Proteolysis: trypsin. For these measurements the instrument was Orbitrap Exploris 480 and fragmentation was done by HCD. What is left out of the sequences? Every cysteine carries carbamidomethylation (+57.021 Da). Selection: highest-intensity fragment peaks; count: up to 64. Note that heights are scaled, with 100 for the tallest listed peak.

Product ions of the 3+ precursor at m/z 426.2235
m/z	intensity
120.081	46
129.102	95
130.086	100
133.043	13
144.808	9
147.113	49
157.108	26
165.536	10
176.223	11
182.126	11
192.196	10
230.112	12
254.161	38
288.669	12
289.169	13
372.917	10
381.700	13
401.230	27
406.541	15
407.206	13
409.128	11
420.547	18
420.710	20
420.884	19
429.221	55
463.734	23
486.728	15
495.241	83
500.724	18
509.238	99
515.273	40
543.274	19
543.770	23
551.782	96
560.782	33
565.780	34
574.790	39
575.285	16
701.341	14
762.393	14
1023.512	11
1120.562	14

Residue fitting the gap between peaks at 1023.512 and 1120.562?
For a gap of 97.050, the match is proline (P), with residue mass 97.053.

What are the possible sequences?
1. RPFNADRCIK - high, 99%

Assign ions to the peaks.
y1-NH3	130.09
b8++	509.24
y9-H2O++	551.78
y1-H2O	129.10
b7++	429.22
y1	147.11
Imm-F	120.08
b4	515.27
b2	254.16
b9++	565.78
y9++	560.78
b3	401.23
b7-NH3++	420.71
precursor-NH3+++ isotope	420.88
b8-NH3++	500.72
precursor-NH3+++	420.55
y9	1120.56
y6	762.39
b6	701.34
Imm-C(cam)	133.04
y6++	381.70
y4++	288.67
y8	1023.51

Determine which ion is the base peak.
Assignment for m/z 130.086: y1-NH3, i.e. the last residue (K), charge 1+ after loss of ammonia.